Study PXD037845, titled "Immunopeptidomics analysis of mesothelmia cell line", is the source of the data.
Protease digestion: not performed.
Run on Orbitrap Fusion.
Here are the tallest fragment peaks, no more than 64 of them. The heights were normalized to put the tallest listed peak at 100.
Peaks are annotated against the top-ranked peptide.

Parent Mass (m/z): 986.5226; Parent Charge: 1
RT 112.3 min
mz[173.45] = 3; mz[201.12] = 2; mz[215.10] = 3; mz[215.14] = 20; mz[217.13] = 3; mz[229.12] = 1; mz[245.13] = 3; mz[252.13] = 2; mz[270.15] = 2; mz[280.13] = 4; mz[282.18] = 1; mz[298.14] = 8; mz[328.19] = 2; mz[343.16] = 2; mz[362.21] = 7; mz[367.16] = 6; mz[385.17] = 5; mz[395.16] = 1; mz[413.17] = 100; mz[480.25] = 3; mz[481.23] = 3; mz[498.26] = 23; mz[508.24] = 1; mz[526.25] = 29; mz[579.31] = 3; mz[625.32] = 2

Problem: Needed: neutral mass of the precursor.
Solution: In daltons, 985.515, from (m/z − 1.00728) × 1.

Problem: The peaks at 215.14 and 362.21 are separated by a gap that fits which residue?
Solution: The two peaks differ by 147.07; this matches phenylalanine (F), residue mass 147.07.

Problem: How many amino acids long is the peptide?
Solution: The peptide has 9 residues.

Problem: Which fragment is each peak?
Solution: y2 +PV (215.14), y3 +F (362.21), b3 +[-17.0265]-QSV (298.14), b4 +D (413.17), b5 +L (526.25), b6 +V (625.32), b4-H2O (395.16), b5-H2O (508.24), a3 (270.15), a4 (385.17), a5 (498.26), internal-DL-CO (201.12), internal-VD (215.10), internal-FP-CO (217.13), internal-DL (229.12), internal-FP (245.13), internal-VDL (328.19)

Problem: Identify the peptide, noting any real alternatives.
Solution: [-17.0265]-QSVDLVFPV, 0.99

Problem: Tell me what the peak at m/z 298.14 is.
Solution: m/z 298.14 is assigned as b3, that is, the first 3 residues (QSV), charge 1+.

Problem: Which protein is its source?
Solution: A-kinase-interacting protein 1 (AKIP1, Q9NQ31), residues 202 to 210.

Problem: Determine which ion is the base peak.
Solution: mz=413.17; ion=b4; description=the first 4 residues (QSVD), charge 1+